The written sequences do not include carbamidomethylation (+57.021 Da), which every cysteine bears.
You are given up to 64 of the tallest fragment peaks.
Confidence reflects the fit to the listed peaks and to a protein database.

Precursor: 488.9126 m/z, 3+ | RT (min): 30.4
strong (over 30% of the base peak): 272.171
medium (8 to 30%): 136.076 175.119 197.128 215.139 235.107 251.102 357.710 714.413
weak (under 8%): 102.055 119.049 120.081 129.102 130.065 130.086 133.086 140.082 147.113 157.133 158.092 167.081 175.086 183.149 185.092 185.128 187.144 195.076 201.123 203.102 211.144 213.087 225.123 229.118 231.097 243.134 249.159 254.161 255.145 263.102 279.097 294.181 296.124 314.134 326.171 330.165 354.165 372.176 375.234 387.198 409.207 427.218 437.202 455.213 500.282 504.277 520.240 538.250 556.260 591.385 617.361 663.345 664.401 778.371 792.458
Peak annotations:
175.119 → y1
272.171 → y2
387.198 → y3
500.282 → y4
663.345 → y5
778.371 → y6
243.134 → b2
372.176 → b3
158.092 → y1-17
254.161 → y2-18
255.145 → y2-17
225.123 → b2-18
354.165 → b3-18
455.213 → b4-18
556.260 → b5-18
102.055 → a1
215.139 → a2
185.092 → DP-28 internal
201.123 → ID-28 internal
203.102 → TT internal
213.087 → DP internal
229.118 → ID internal
231.097 → ET internal
251.102 → DY-28 internal
279.097 → DY internal
326.171 → IDP internal
330.165 → TID internal
136.076 → immonium Y
Best candidate: ELETTIDYIDPR
Confidence in the match: secure, 99%
Also possible: -
Elemental formula: C64H101N15O24
Monoisotopic mass: 1463.7144 Da
Share of listed intensity explained: 62%
Cleavages seen: 8 of 11
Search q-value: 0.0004
From protein: Stage II sporulation protein E (Cthe_0427, A3DCI6)
Location: 270-281
Order taken from the database: E1-L2, T4-I6

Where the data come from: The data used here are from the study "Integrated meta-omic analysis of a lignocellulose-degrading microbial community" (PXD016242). Recorded for this sample: organism: SEM1b microbial consortium (Ruminiclostridium thermocellum, Coprothermobacter proteolyticus, Methanothermobacter thermautotrophicus and others); material: cells from culture; medium: spruce cellulose medium; time: 13 h. The digesting enzyme was trypsin. Instrument used: Q Exactive. Fragmentation used: HCD.